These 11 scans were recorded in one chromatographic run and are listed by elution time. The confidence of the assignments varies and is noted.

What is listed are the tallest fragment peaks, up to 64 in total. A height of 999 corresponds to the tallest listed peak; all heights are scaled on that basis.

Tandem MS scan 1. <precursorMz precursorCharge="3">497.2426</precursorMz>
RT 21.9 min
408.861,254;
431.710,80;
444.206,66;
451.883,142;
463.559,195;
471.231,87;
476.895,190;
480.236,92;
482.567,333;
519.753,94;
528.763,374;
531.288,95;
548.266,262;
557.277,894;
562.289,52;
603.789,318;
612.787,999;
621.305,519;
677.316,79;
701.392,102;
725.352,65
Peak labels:
y6: 725.352
y7²⁺: 431.710
y8²⁺: 480.236
y9²⁺: 528.763
y10²⁺: 557.277
y11²⁺: 621.305
y12³⁺: 463.559
y8-H2O²⁺: 471.231
y9-H2O²⁺: 519.753
y10-H2O²⁺: 548.266
y11-NH3²⁺: 612.787
Peptide candidates:
1. TFQGPPHGIQVER and an aluminium ion in place of three protons (+23.958 Da), position not fixed by the fragments (0.90)

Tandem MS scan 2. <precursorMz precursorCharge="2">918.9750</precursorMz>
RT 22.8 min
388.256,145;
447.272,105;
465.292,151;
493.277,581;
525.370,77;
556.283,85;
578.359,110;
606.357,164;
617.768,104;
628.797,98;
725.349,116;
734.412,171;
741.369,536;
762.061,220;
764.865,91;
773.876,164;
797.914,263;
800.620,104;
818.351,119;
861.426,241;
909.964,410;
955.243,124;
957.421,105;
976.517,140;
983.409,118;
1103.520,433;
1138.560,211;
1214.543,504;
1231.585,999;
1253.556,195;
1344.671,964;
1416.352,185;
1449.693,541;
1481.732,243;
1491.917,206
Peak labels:
y4: 388.256
y8: 861.426
y11: 1103.520
y12: 1231.585
y13: 1344.671
y14: 1481.732
y14²⁺: 741.369
y15²⁺: 797.914
b4: 493.277
b5: 606.357
b9: 976.517
b13: 1449.693
b13²⁺: 725.349
prec-H2O²⁺: 909.964
Peptide candidates:
1. EILHIQGGQC(pam)GNQIGAK (0.35)

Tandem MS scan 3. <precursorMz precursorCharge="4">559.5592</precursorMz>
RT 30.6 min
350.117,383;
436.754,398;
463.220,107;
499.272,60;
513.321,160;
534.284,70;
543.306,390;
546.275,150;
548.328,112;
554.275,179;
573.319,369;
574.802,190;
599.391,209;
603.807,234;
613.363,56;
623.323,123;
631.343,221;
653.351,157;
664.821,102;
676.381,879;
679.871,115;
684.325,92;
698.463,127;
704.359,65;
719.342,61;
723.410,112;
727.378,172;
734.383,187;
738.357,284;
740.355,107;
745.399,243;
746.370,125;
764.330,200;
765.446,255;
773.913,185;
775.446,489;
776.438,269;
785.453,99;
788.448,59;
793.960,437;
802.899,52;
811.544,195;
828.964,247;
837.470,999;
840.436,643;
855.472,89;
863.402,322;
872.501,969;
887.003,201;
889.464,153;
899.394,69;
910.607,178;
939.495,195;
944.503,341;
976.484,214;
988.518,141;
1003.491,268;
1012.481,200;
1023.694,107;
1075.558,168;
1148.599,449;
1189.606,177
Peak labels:
y5: 599.391
y6: 698.463
y7: 811.544
y8: 910.607
y9: 1023.694
y14²⁺: 765.446
y15²⁺: 793.960
y16²⁺: 837.470
y17²⁺: 887.003
b4: 463.220
y15-NH3²⁺: 785.453
y16-NH3²⁺: 828.964
Peptide candidates:
1. GYELVSGGTD(-h2o)NHLVLVNLKPK (0.25)
2. GYELVSGGT(-h2o)DNHLVLVNLKPK (0.10)
Localization is not certain.

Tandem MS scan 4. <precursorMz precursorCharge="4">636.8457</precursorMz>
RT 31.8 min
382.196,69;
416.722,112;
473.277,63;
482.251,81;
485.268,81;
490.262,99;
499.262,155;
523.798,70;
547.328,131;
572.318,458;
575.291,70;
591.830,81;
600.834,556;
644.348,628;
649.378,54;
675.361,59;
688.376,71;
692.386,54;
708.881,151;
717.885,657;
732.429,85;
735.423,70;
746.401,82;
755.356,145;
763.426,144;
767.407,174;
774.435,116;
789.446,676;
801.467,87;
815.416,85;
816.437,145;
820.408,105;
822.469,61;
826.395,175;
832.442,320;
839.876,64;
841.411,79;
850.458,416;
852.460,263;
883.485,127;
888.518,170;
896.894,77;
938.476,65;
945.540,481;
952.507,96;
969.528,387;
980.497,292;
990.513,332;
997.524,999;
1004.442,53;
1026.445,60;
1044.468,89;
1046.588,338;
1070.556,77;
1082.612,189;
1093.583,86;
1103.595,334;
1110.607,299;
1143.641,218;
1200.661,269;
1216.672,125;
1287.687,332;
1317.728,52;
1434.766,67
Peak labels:
y6: 732.429
y7: 789.446
y8: 888.518
y9: 945.540
y9²⁺: 473.277
y10: 1046.588
y10²⁺: 523.798
y11: 1143.641
y11²⁺: 572.318
y12: 1200.661
y12²⁺: 600.834
y13: 1287.687
y13²⁺: 644.348
y14: 1434.766
y14²⁺: 717.885
y15²⁺: 774.435
y20³⁺: 688.376
b4: 482.251
b6: 692.386
b7: 763.426
b8: 850.458
b9: 997.524
b9²⁺: 499.262
b10: 1110.607
y12-H2O²⁺: 591.830
y14-H2O²⁺: 708.881
b6-NH3: 675.361
b7-NH3: 746.401
b8-H2O: 832.442
b8-H2O²⁺: 416.722
b9-NH3: 980.497
b9-H2O²⁺: 490.262
b10-NH3: 1093.583
b16-NH3²⁺: 820.408
a7: 735.423
a9: 969.528
a10: 1082.612
internal PNRPIA: 649.378
Peptide candidates:
1. NPNRPIASFIFSGPTGVGK(cam)SELAK (0.45)
2. NPNRPIASFIFSGPTGVGKSE(cam)LAK (0.20)
Localization is not certain.

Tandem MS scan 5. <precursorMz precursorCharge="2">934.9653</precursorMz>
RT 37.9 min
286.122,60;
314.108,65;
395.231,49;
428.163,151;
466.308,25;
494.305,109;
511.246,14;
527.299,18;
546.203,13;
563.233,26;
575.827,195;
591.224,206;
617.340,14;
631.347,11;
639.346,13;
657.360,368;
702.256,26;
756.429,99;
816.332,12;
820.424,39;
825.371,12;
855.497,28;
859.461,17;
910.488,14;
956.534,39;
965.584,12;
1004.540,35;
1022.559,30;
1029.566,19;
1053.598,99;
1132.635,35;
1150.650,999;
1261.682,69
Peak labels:
y7: 657.360
y8: 756.429
y9: 855.497
y10: 956.534
y11: 1053.598
y11²⁺: 527.299
y12: 1150.650
y12²⁺: 575.827
b4: 428.163
b5: 591.224
b7: 816.332
y7-H2O: 639.346
y12-H2O: 1132.635
y13-NH3: 1261.682
y13-NH3²⁺: 631.347
b6-NH3: 702.256
a5: 563.233
internal PPTV: 395.231
Peptide candidates:
1. C(cam)GIN(-nh3)YQPPTVVPGGDLAK (0.35)

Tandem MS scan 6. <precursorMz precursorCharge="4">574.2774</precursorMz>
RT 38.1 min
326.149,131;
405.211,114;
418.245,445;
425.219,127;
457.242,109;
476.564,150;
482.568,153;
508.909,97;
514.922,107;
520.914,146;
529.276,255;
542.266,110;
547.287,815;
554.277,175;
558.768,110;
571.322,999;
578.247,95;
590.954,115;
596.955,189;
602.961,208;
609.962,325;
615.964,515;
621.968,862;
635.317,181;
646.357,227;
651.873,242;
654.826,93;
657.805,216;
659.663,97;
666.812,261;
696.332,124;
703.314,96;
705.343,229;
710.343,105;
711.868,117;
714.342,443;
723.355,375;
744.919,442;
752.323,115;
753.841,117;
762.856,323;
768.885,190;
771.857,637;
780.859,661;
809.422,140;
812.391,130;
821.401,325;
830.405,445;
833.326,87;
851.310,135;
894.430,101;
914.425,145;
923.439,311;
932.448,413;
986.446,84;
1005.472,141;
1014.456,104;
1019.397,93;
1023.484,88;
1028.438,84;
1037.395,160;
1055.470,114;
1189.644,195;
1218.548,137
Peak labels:
y3: 418.245
y4: 547.287
y5: 646.357
y6: 809.422
y6²⁺: 405.211
y10²⁺: 666.812
y11²⁺: 723.355
y11³⁺: 482.568
y12²⁺: 780.859
y12³⁺: 520.914
y13²⁺: 830.405
y14³⁺: 602.961
y15²⁺: 932.448
y15³⁺: 621.968
y16³⁺: 659.663
y4-H2O: 529.276
y10-H2O²⁺: 657.805
y11-H2O²⁺: 714.342
y12-H2O²⁺: 771.857
y13-H2O²⁺: 821.401
y15-H2O²⁺: 923.439
Peptide candidates:
1. ESTLGFVDLLRDDYVEKDR with an aluminium ion in place of three protons (+23.958 Da); the site is not settled (0.90)

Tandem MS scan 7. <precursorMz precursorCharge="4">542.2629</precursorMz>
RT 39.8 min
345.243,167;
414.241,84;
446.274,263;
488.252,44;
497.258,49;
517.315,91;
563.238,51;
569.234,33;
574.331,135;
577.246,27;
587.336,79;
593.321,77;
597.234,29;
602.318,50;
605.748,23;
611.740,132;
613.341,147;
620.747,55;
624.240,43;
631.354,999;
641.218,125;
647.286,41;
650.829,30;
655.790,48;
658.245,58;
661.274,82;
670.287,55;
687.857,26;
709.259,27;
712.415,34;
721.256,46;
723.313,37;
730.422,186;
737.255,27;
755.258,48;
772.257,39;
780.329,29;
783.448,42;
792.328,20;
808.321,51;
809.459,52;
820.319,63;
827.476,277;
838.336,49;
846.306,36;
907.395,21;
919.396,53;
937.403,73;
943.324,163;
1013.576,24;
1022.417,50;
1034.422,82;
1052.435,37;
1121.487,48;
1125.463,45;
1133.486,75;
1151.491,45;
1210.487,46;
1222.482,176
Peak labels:
y4: 446.274
y5: 517.315
y6: 574.331
y7: 631.354
y8: 730.422
y9: 827.476
y9²⁺: 414.241
y11: 1013.576
b6: 641.218
b7: 772.257
b9: 943.324
y7-H2O: 613.341
y8-H2O: 712.415
y9-H2O: 809.459
b12-H2O: 1222.482
Peptide candidates:
1. GMDVVDMGNPLSVPVGGATLGR with an aluminium ion in place of three protons (+23.958 Da) (unlocalised) (0.40)

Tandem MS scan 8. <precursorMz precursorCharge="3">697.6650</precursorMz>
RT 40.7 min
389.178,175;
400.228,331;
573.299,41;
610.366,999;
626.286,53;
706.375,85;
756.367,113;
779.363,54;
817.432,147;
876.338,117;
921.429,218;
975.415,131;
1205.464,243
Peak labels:
y3: 400.228
y5: 610.366
b7: 876.338
b8: 975.415
b10: 1205.464
Peptide candidates:
1. IYELM(ox)DAVDDYIPIPQR with an aluminium ion in place of three protons (+23.958 Da) (unlocalised) (0.40)

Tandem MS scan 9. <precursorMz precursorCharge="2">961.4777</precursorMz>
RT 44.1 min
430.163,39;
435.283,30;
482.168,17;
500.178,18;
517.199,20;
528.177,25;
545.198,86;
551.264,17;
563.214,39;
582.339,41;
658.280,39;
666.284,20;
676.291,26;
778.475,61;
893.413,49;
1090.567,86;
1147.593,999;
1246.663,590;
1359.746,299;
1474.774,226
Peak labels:
y4: 582.339
y6: 778.475
y9: 1090.567
y10: 1147.593
y11: 1246.663
y12: 1359.746
y13: 1474.774
b5: 563.214
b6: 676.291
b5-H2O: 545.198
b6-H2O: 658.280
Peptide candidates:
1. EGNFDLVGN(-nh3)NTPVFFIR (0.20)
2. EGNFDLVGNN(-nh3)TPVFFIR (0.20)
Localization is not certain.

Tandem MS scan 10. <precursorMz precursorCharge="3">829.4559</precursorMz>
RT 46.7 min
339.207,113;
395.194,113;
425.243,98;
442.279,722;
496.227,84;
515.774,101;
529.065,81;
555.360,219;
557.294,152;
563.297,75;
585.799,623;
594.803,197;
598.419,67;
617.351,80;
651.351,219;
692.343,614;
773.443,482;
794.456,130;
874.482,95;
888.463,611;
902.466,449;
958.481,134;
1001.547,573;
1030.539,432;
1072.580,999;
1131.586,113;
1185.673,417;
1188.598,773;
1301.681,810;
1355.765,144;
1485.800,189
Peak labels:
y4: 442.279
y5: 555.360
y7: 773.443
y8: 888.463
y9: 1001.547
y10: 1072.580
y11: 1185.673
y13: 1355.765
b4: 563.297
b5: 692.343
b6²⁺: 395.194
b7: 902.466
b8: 1030.539
b8²⁺: 515.774
b9: 1131.586
b10: 1188.598
b10²⁺: 594.803
b11: 1301.681
b11²⁺: 651.351
b13: 1485.800
y4-NH3: 425.243
b9-H2O²⁺: 557.294
b10-H2O²⁺: 585.799
a7: 874.482
Peptide candidates:
1. (cam)-RSVYEPLQTGLIAIDSMIPIGR (0.55)
2. RSVYE(cam)PLQTGLIAIDSMIPIGR (0.10)
Localization is not certain.

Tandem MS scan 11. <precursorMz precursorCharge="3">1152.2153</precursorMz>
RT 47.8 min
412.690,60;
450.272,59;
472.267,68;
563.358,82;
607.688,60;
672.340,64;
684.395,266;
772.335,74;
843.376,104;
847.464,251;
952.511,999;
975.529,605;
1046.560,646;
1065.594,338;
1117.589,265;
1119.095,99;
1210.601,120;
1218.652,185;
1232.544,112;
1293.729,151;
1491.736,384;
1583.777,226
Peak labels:
y6: 684.395
y7: 847.464
y9: 975.529
y10: 1046.560
y11: 1117.589
y12: 1218.652
y15: 1491.736
b8: 772.335
b9: 843.376
Peptide candidates:
1. AEATDVANAVLDGTDC(cam)VM(ox)LSGETAAGAYPELAVR at M+1 (0.90)
Theoretical neutral mass: 3452.6076 Da; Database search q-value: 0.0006

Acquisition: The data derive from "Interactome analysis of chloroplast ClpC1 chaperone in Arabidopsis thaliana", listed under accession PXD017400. Organism of origin: Arabidopsis thaliana. Strep-Tactin XT affinity purification, SDS-PAGE, 6 gel slices per lane, in-gel trypsin digestion, nanoLC C18 100 min gradient, Q Exactive data-dependent MS/MS. The sample: material: rosette leaf, StrepTactin affinity eluate. Digestion of the proteins employed trypsin. Spectrometer: Q Exactive.